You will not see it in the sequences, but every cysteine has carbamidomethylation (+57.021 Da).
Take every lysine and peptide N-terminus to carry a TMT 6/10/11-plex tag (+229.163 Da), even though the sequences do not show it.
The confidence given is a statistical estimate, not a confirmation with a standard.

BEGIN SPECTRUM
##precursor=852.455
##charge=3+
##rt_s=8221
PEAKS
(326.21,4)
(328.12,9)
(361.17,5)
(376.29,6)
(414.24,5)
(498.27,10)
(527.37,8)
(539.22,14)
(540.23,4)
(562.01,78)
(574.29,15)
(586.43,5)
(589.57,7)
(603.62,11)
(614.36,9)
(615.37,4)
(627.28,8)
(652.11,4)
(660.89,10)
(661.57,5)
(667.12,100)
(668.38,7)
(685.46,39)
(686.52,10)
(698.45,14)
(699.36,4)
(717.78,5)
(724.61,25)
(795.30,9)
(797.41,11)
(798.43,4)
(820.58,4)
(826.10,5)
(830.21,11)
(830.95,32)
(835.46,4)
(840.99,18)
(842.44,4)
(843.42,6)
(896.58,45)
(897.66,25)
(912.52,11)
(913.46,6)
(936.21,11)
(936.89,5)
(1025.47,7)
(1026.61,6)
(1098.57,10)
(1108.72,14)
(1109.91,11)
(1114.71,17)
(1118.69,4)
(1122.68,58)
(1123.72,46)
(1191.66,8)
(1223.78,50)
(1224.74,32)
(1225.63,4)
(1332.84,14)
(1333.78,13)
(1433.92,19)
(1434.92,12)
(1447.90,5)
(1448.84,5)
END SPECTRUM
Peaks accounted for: 361.17: y2; 498.27: y3; 627.28: y4; 698.45: y5; 797.41: y6; 912.52: y7; 1025.47: y8; 1122.68: y9; 562.01: y9²⁺; 1332.84: y11; 667.12: y11²⁺; 1447.90: y12; 724.61: y12²⁺; 936.21: y16²⁺; 527.37: b3; 614.36: b4; 685.46: b5; 896.58: b7; 1108.72: b9; 1223.78: b10; 660.89: b11²⁺; 1433.92: b12; 717.78: b12²⁺; 1098.57: b19²⁺; 603.62: b10-H2O²⁺; 652.11: b11-H2O²⁺; 615.37: b4+i; 686.52: b5+i; 699.36: y5+i; 798.43: y6+i; 897.66: b7+i; 913.46: y7+i; 1109.91: b9+i; 1123.72: y9+i; 1224.74: b10+i; 1333.78: y11+i; 1434.92: b12+i; 1448.84: y12+i
Peptide: ALLSAPNPDDPLPLDVAEHWR
Confidence in the match: 99%
Runners-up: nothing close
PTMs: only the fixed ones
Elemental formula: C113[13C]4H180N29[15N]O34
Calculated monoisotopic mass: 2554.3383 Da
Matched intensity: 78%
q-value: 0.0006
Organism: Paratrimastix pyriformis
Stretches of unproven order: A1-L3, P6-N7, P8-D9, W20-R21

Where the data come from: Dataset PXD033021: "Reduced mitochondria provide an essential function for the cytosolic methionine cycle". Sample origin: Paratrimastix pyriformis. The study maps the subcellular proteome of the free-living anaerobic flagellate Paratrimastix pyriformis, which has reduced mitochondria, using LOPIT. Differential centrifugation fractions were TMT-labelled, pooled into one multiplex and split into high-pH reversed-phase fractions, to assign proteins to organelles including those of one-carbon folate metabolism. Recorded for this sample: material: cells; tmt channels: differential centrifugation subcellular fractions (LOPIT). Proteins were subjected to digestion with trypsin. Tandem mass spectra were obtained on Orbitrap Fusion by means of CID fragmentation. MS2 resolution: low (0.5 m/z tolerance).